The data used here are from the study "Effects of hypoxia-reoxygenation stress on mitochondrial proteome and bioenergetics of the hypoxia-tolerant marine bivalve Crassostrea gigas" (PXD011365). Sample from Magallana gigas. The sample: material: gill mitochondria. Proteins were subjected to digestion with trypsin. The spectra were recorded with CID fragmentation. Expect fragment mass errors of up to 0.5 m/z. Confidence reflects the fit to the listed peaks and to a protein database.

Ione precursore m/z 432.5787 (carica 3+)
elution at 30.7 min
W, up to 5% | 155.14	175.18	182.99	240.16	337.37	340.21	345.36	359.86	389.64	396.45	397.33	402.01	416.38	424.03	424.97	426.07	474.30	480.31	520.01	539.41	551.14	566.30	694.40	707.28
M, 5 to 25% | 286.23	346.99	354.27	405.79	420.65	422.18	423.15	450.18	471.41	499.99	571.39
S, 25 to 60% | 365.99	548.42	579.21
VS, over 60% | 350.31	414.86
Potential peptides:
1) EAGPLEKPEVVK (99%)
PTMs: none
Cleavages seen: 6 of 11
Observed mass: 1294.714 Da
What each peak is: 182.99: b(2)-H2O, 286.23: y(5)(2+), 346.99: y(9)(3+), 350.31: y(6)(2+), 354.27: b(7)-H2O(2+), 365.99: y(10)(3+), 405.79: y(7)-H2O(2+), 414.86: y(7)(2+), 450.18: b(5)-H2O, 471.41: y(8)(2+), 520.01: y(9)(2+), 548.42: y(10)(2+), 566.30: b(11)-H2O(2+), 571.39: y(5), 579.21: b(6)-H2O, 707.28: b(7)-H2O